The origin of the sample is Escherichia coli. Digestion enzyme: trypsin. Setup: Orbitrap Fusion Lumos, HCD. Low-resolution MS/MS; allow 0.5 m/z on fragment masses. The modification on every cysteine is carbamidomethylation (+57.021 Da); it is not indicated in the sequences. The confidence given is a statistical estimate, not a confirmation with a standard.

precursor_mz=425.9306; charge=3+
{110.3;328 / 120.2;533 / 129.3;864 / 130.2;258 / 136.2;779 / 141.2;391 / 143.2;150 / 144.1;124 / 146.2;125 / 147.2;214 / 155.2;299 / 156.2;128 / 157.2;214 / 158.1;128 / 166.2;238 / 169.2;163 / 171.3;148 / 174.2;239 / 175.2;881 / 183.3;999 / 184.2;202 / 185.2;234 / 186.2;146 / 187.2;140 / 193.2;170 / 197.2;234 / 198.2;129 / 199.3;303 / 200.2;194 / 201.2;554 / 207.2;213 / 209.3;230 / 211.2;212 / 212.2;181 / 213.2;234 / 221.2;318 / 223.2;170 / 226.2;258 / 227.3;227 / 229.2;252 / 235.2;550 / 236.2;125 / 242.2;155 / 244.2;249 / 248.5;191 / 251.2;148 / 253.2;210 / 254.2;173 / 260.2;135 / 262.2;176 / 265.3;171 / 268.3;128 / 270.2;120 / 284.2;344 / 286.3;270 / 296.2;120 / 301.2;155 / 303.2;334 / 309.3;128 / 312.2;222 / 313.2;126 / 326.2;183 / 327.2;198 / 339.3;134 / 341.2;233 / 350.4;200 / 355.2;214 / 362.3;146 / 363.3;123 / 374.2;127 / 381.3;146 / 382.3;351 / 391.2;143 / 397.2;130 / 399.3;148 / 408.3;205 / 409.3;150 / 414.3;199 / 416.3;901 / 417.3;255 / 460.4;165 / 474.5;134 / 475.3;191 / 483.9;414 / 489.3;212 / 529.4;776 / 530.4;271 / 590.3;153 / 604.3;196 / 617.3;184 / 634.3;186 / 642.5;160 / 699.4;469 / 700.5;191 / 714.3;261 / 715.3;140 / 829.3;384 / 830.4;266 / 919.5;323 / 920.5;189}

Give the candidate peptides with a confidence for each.
KDLGYGLLLKR
Certainty: 0.99

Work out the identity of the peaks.
imm. Y: 136.2
y1: 175.2
b2: 244.2
y2: 303.2
y6++: 350.4
b7++: 374.2
b4-NH3: 397.2
y3-NH3: 399.3
b4: 414.3
y3: 416.3
y3 iso1: 417.3
y8++: 460.4
y4: 529.4
y4 iso1: 530.4
b6: 634.3
y5: 642.5
y6: 699.4
y6 iso1: 700.5
y8: 919.5
y8 iso1: 920.5

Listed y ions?
y1, y2, y3, y4, y5, y6 and y8.

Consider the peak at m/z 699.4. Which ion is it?
What appears at m/z 699.4 is y6, namely the last 6 residues (GLLLKR), charge 1+.

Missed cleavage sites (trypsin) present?
2, on the C-terminal side of K1 and K10.